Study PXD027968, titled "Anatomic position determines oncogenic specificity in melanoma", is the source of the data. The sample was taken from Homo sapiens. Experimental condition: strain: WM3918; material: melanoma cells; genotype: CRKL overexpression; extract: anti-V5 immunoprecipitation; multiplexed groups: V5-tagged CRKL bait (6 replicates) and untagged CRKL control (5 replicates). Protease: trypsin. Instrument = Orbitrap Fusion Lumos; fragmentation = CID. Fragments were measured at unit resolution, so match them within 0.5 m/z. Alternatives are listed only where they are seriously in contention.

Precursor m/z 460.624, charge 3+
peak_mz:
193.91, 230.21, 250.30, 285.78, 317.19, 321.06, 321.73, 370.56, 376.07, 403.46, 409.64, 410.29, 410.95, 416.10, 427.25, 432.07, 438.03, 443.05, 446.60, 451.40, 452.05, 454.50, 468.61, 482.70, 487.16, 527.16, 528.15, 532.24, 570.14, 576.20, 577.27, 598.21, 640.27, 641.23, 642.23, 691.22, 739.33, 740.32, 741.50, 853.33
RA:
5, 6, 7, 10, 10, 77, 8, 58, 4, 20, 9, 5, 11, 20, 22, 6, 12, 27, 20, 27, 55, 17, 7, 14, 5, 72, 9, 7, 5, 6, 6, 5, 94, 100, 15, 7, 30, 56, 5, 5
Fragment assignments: y(6)++ (285.78), y(3) or b(1) (317.19), y(7)++ (321.06), y(8)++ (370.56), y(4) (416.10), y(9)++ (427.25), precursor-H2O+++ (454.50), b(8)++ (482.70), y(5) (487.16), b(3) (527.16), b(3) M+1 (528.15), y(6) (570.14), b(4) (640.27), y(7) (641.23), y(7) M+1 (642.23), b(5) (739.33), y(8) (740.32), y(8) M+1 (741.50), y(9) (853.33)
Likeliest peptide: [TMT6plex]-SPILVAT[Dehydrated]AVAAR (90%)
Calculated monoisotopic mass: 1378.8499 Da; Precursor neutral mass: 1378.850 Da; Residues whose order the peaks leave open: S1-I3, V9-R12